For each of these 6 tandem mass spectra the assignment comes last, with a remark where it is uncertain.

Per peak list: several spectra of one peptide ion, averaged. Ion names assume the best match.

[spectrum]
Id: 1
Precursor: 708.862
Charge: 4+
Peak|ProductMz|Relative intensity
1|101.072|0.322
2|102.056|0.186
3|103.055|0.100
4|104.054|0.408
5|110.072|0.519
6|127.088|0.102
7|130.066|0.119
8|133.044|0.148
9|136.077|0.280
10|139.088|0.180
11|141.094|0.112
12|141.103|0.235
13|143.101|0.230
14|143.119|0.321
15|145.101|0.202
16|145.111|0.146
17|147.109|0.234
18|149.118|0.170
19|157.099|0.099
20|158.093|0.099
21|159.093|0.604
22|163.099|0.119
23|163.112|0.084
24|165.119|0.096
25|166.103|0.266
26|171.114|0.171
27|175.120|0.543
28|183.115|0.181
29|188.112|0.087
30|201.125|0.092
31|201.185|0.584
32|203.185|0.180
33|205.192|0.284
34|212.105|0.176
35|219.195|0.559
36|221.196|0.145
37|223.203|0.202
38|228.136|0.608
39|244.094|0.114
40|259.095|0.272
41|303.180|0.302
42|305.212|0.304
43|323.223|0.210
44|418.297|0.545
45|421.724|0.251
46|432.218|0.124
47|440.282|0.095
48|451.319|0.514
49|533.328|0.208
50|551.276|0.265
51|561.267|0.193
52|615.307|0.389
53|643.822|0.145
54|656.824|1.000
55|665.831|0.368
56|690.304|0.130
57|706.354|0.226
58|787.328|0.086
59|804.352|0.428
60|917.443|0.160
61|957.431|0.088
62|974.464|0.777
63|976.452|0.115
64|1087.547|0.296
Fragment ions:
| m/z | ion |
|---|---|
| 101.072 | immonium Q |
| 102.056 | immonium E |
| 104.054 | immonium M |
| 110.072 | immonium H |
| 158.093 | y1-17 |
| 175.120 | y1 |
| 303.180 | y2 |
| 305.212 | tag ion |
| 418.297 | b1 |
| 432.218 | y3 |
| 561.267 | y4 |
| 656.824 | b9-17^2 |
| 690.304 | y5 |
| 706.354 | b10-17^2 |
| 787.328 | y6-17 |
| 804.352 | y6 |
| 917.443 | y7 |
| 957.431 | y8-17 |
| 974.464 | y8 |
| 1087.547 | y9 |
Best match: (+304.21)-IHNGDMQQTVFGILGINEEEQR
ID confidence: fairly confident

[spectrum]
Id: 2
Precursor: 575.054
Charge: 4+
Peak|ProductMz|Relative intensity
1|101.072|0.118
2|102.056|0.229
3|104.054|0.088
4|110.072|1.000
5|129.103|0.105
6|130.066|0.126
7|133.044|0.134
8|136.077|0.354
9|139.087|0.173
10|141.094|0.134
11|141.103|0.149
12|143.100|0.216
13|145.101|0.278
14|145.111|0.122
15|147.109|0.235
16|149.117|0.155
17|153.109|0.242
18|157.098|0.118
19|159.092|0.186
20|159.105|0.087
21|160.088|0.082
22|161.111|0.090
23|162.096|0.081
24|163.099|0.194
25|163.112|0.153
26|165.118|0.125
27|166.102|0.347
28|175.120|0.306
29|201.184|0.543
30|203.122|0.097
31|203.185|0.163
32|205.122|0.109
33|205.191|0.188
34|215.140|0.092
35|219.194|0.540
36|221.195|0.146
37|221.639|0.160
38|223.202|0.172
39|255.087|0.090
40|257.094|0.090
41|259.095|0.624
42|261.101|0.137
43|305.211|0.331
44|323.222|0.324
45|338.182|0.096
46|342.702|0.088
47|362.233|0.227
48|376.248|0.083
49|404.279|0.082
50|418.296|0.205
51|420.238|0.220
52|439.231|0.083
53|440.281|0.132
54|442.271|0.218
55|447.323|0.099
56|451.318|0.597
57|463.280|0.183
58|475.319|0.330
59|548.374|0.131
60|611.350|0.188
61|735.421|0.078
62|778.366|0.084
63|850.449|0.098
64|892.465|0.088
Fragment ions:
| m/z | ion |
|---|---|
| 101.072 | immonium Q |
| 102.056 | immonium E |
| 110.072 | immonium H |
| 136.077 | immonium Y |
| 175.120 | y1 |
| 221.639 | b1^2 |
| 305.211 | tag ion |
| 342.702 | b3^2 |
| 442.271 | b1 |
| 735.421 | y6 |
| 850.449 | y7 |
Best match: (+304.21)-HIEINGDNLHDYLGVQR
ID confidence: fairly confident

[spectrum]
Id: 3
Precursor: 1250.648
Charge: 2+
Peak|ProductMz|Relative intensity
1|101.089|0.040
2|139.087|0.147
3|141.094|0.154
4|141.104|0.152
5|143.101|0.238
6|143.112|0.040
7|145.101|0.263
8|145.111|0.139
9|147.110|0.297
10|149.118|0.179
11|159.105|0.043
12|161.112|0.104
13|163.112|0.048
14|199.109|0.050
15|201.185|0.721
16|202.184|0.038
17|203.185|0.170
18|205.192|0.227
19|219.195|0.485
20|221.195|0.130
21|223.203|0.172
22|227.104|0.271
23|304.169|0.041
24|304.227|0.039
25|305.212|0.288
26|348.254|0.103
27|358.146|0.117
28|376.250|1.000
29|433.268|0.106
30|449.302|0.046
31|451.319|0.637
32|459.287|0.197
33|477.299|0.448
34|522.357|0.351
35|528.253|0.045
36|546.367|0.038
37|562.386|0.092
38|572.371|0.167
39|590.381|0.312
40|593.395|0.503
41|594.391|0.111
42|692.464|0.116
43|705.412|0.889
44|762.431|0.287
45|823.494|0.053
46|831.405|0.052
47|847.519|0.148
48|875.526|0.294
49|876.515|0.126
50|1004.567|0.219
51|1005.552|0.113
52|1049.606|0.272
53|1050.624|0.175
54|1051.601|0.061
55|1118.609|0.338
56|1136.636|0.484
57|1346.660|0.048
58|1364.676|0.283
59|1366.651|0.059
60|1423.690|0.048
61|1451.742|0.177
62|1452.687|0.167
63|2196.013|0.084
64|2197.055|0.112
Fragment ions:
| m/z | ion |
|---|---|
| 199.109 | int(PE-28) |
| 227.104 | int(PE) |
| 305.212 | tag ion |
| 348.254 | a1 |
| 358.146 | int(PEM) |
| 376.250 | b1 |
| 449.302 | a2 |
| 451.319 | y1 |
| 459.287 | b2-18 |
| 477.299 | b2 |
| 522.357 | y2 |
| 528.253 | int(PEMVA) |
| 562.386 | a3 |
| 572.371 | b3-18 |
| 590.381 | b3 |
| 593.395 | y3 |
| 594.391 | y3 M+1 |
| 692.464 | y4 |
| 705.412 | b4 |
| 762.431 | b5 |
| 823.494 | y5 |
| 847.519 | a6 |
| 875.526 | b6 |
| 876.515 | b6 M+1 |
| 1004.567 | b7 |
| 1049.606 | y7 |
| 1050.624 | y7 M+1 |
| 1118.609 | b8 |
| 1136.636 | y8 |
| 1346.660 | b10-18 |
| 1364.676 | b10 |
Best match: (+304.21)-ATIDGLENMN(+0.98)SPEMVAAK(+304.21)
ID confidence: confident

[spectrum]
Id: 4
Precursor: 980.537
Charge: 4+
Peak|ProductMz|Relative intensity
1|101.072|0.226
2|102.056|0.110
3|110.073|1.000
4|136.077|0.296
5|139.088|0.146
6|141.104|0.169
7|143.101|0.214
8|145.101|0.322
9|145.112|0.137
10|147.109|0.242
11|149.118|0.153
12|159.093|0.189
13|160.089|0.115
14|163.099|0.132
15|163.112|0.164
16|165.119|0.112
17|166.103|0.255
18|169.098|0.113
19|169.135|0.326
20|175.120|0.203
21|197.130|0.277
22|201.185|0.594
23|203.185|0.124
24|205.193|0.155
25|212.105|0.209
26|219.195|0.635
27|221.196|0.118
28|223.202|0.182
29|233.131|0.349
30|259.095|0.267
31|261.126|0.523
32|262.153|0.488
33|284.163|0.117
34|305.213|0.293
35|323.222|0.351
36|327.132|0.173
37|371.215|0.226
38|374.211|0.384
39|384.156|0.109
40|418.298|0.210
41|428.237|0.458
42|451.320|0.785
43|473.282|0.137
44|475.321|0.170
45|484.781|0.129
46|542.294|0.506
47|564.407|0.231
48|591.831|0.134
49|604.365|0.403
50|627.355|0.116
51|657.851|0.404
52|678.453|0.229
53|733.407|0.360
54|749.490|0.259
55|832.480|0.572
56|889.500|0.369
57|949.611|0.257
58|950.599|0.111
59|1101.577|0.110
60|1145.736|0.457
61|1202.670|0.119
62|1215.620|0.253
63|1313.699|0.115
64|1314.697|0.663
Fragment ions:
| m/z | ion |
|---|---|
| 101.072 | immonium Q |
| 102.056 | immonium E |
| 136.077 | immonium Y |
| 284.163 | int(PVS) |
| 305.213 | tag ion |
| 327.132 | int(PN(+0.98)N) |
| 374.211 | int(PYI) |
| 384.156 | int(GPN(+0.98)N) |
| 451.320 | y1 |
| 473.282 | int(VPYI) |
| 475.321 | b2 |
| 564.407 | y2 |
| 604.365 | b3 |
| 678.453 | y3 |
| 733.407 | b4 |
| 749.490 | y4 |
| 832.480 | b5 |
| 889.500 | b6 |
| 949.611 | y6 |
| 950.599 | y6 M+1 |
| 1101.577 | b8 |
| 1145.736 | y8 |
| 1215.620 | b9 |
| 1314.697 | b10 |
Best match: (+304.21)-GIEEVGPN(+0.98)NVPYIVATITSNSAGGQPVSLANLK(+304.21)
ID confidence: leaning
Close rivals: (+304.21)-GIEEVGPNN(+0.98)VPYIVATITSNSAGGQPVSLANLK(+304.21) [doubtful]
The site of the modification is ambiguous.

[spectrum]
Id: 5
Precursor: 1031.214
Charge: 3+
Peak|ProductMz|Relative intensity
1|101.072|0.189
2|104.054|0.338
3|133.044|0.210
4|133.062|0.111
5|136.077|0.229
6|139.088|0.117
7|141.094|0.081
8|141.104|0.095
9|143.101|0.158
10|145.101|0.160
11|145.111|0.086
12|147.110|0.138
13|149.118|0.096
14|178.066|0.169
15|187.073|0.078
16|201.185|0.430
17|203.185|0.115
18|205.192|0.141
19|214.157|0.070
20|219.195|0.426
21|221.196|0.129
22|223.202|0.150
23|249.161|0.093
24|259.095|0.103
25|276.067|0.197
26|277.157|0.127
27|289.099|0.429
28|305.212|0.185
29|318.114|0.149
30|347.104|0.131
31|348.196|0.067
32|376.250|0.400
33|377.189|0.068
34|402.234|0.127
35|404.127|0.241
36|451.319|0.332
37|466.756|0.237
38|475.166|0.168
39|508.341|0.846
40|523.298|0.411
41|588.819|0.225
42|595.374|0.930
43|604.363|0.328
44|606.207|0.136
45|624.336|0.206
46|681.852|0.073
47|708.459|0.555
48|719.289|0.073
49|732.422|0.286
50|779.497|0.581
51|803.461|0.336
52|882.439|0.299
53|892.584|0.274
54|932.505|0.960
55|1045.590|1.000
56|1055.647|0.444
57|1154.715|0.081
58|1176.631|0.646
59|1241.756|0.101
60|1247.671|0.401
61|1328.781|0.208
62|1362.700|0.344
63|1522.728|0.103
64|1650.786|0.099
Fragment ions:
| m/z | ion |
|---|---|
| 101.072 | immonium Q |
| 104.054 | immonium M |
| 133.044 | immonium C(cam) |
| 136.077 | immonium Y |
| 187.073 | int(AD) |
| 249.161 | int(YL-28) |
| 276.067 | int(DC(+57.02)) |
| 277.157 | int(YL) |
| 289.099 | int(C(+57.02)Q) |
| 305.212 | tag ion |
| 318.114 | int(MAD) |
| 347.104 | int(ADC(+57.02)) |
| 348.196 | int(YLA) |
| 376.250 | b1 |
| 404.127 | int(DC(+57.02)Q) |
| 451.319 | y1 |
| 475.166 | int(ADC(+57.02)Q) |
| 508.341 | y2 |
| 595.374 | y3 |
| 604.363 | b3 |
| 708.459 | y4 |
| 732.422 | b4 |
| 779.497 | y5 |
| 803.461 | b5 |
| 892.584 | y6 |
| 932.505 | b6 |
| 1045.590 | b7 |
| 1055.647 | y7 |
| 1154.715 | y8 |
| 1176.631 | b8 |
| 1241.756 | y9 |
| 1247.671 | b9 |
| 1328.781 | y10 |
| 1362.700 | b10 |
| 1522.728 | b11 |
| 1650.786 | b12 |
Best match: (+304.21)-AIDQAELMADC(+57.02)QISSVYLALSGK(+304.21)
ID confidence: confident

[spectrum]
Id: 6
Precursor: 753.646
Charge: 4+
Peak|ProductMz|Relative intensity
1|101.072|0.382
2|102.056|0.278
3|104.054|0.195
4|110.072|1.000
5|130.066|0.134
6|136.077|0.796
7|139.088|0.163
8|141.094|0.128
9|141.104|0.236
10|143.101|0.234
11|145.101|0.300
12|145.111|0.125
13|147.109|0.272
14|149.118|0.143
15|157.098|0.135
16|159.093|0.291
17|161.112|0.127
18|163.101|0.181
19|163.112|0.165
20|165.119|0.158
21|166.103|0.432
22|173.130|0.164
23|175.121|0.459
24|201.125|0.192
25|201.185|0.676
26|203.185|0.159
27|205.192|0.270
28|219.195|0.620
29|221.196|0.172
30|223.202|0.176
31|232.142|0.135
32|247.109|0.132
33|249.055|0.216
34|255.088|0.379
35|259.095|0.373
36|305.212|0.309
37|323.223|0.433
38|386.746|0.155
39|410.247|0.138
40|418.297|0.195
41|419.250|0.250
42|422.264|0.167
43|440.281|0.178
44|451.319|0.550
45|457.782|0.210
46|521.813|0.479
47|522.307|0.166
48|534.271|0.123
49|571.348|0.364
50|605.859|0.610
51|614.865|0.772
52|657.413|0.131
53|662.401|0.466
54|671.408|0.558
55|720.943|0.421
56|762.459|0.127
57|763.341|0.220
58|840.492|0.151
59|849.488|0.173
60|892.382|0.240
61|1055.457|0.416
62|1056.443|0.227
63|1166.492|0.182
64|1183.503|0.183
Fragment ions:
| m/z | ion |
|---|---|
| 101.072 | immonium Q |
| 102.056 | immonium E |
| 104.054 | immonium M |
| 136.077 | immonium Y |
| 175.121 | y1 |
| 305.212 | tag ion |
| 419.250 | y3 |
| 534.271 | y4 |
| 720.943 | b8^2 |
| 762.459 | b9-18^2 |
| 763.341 | y6 |
| 849.488 | b11-18^2 |
| 892.382 | y7 |
| 1055.457 | y8 |
| 1056.443 | y8 M+1 |
| 1166.492 | y9-17 |
| 1183.503 | y9 |
Best match: (+304.21)-FAAK(+304.21)VSIDTSSLQYENDDLMR
ID confidence: fairly confident

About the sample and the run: The sample is from Escherichia coli. The technique used to fragment the peptides was HCD.